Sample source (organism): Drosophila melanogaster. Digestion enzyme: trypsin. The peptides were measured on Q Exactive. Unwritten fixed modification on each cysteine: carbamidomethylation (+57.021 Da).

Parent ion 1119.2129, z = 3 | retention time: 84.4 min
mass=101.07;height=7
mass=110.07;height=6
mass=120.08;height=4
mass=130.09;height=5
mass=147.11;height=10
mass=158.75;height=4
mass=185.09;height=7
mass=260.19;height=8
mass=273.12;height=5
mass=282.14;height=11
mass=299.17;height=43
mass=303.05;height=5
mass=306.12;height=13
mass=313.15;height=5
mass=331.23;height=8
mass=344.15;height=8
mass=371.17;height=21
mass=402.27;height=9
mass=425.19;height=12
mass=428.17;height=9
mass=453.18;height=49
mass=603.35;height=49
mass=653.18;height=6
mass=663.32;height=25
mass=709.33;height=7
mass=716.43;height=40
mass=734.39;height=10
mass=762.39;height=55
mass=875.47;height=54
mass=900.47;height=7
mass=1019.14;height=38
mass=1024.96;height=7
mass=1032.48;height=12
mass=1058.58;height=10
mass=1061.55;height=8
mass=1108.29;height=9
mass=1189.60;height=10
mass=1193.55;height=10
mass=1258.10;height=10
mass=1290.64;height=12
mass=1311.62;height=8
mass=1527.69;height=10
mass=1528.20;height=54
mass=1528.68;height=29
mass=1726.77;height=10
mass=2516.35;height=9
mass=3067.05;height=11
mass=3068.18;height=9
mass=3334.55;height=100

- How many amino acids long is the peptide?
  Peptide length = 31 residues.

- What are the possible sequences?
  1. [Gln->pyro-Glu]-QGHFPLVIWQTGSGTQTNM[Oxidation]NTNEVISNAAIK: 99%

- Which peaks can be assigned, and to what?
  101.07 [immonium Q]; 110.07 [immonium H]; 120.08 [immonium F]; 130.09 [y1-NH3]; 147.11 [y1]; 260.19 [y2]; 306.12 [b3]; 331.23 [y3]; 344.15 [int(QTN)]; 402.27 [y4]; 425.19 [a4]; 453.18 [b4]; 603.35 [y6]; 663.32 [b6]; 716.43 [y7]; 734.39 [a7]; 762.39 [b7]; 875.47 [b8]; 1024.96 [y20-NH3++]; 1058.58 [y10]; 1061.55 [b9]; 1189.60 [b10]; 1290.64 [b11]

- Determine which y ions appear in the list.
  y1, y2, y3, y4, y6, y7 and y10.